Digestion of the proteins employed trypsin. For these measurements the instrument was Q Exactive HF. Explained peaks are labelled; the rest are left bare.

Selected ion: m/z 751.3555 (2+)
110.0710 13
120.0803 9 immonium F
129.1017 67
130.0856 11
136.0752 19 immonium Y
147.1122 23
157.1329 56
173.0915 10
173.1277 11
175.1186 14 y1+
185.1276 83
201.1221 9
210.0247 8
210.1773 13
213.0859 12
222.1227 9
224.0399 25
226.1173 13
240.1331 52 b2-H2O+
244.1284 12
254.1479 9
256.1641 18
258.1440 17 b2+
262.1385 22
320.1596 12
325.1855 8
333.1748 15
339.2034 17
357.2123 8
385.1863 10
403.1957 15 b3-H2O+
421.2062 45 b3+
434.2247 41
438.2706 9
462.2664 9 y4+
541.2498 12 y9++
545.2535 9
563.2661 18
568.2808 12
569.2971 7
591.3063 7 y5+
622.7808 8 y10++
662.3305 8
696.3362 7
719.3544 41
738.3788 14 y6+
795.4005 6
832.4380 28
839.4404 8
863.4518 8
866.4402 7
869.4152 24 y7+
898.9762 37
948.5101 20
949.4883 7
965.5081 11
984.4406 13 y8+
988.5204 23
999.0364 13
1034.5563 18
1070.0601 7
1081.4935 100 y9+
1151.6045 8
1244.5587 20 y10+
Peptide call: EKYPDMFEVTSR
Assignment confidence: confident, 99%
Mods: none | Formula: C66H100N16O22S | Mass error: +3.0 ppm | Intensity explained: 31% | Cleavages seen: 8 of 11 | Observed mass: 1500.696 Da | Residues the ladder does not order: E1-K2, V9-S11
Probably mixed in: LAATVAQRPDQIGVIGVETADK, 3+, precursor 751.41. Ions: y1+ 147.11; b2+ 185.13; b3+ 256.16; y2+ 262.14; y3+ 333.17; b4+ 357.21; y4+ 434.22; y5+ 563.27; y6+ 662.33; y7+ 719.35; y8+ 832.44; y10+ 988.52; b11+ 1151.60